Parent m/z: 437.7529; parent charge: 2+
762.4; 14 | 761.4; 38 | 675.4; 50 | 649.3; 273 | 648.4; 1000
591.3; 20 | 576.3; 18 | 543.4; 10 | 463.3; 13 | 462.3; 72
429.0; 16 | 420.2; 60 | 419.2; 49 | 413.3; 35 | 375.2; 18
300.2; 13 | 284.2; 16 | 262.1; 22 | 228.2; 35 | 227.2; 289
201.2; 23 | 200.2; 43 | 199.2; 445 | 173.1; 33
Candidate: IIGESISR
Estimated confidence: confident, 99%
Also possible: none close
Modifications: none
Formula: C37H67N11O13
Cleavages seen: 6 of 7
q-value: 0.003
Protein: Arginine--tRNA ligase, cytoplasmic (RARS1, P54136)
Peptide ends: one end was not made by the enzyme
What each peak is: 648.4 = y6, 199.2 = a2, 227.2 = b2, 649.3 = y6 M+1, 462.3 = y4, 761.4 = y7, 413.3 = b4, 262.1 = y2, 591.3 = y5, 375.2 = y3, 284.2 = b3, 762.4 = y7 M+1, 463.3 = y4 M+1

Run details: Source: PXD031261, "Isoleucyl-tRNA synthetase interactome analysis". The sample was prepared from Homo sapiens. Proteolysis: trypsin. The spectra come from Orbitrap Fusion Lumos, and fragmentation was by CID. Fragment masses are of low resolution, good to about 0.5 m/z.